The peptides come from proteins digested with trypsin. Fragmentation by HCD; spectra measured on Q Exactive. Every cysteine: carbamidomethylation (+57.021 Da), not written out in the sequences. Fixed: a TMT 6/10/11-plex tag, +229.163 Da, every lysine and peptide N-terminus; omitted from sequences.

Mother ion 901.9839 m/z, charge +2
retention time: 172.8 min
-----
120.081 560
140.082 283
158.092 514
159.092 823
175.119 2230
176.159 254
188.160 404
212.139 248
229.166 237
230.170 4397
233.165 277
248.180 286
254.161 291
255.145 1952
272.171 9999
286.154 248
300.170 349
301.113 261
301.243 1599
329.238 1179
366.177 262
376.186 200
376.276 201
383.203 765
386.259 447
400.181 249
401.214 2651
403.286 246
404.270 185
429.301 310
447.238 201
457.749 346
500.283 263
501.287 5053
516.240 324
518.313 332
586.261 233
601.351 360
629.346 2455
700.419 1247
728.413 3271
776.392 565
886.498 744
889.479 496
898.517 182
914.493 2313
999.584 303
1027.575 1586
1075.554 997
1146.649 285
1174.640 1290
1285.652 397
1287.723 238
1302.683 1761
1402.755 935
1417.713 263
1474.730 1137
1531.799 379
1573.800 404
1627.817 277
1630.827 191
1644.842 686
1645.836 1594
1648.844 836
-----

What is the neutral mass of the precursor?
From (m/z − 1.00728) × 2 we get 1801.953 Da.

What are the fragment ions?
175.12 = y1 +R; 272.17 = y2 +P; 401.21 = y3 +E; 516.24 = y4 +D; 776.39 = y6 +FI; 889.48 = y7 +L; 1075.55 = y8 +W; 1302.68 = y10 +QV; 1417.71 = y11 +D; 1474.73 = y12 +G; 329.24 = b1 +V; 386.26 = b2 +G; 501.29 = b3 +D; 629.35 = b4 +Q; 728.41 = b5 +V; 914.49 = b6 +W; 1027.58 = b7 +L; 1174.64 = b8 +F; 1287.72 = b9 +I; 1402.76 = b10 +D; 1531.80 = b11 +E; 158.09 = y1-NH3; 254.16 = y2-H2O; 255.15 = y2-NH3; 383.20 = y3-H2O; 1285.65 = y10-NH3; 301.24 = a1; 601.35 = a4; 700.42 = a5; 886.50 = a6; 999.58 = a7; 1146.65 = a8; 286.15 = internal-VW; 300.17 = internal-WL; 301.11 = internal-GDQ; 376.19 = internal-FID; 400.18 = internal-GDQV; 447.24 = internal-WLF; 120.08 = immonium F; 159.09 = immonium W; 230.17 = cleaved tag

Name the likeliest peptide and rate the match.
VGDQVWLFIDEPR
Posterior probability: 0.99
Alternative assignments: none close

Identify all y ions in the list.
y1, y2, y3, y4, y6, y7, y8, y10, y11 and y12.

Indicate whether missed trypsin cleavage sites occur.
No missed cleavages.

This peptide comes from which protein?
Alanine--tRNA ligase, cytoplasmic (AARS1, P49588), residues 585 to 597.

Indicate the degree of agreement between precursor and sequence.
We calculate m/z 901.9856, so the error is -1.8 ppm.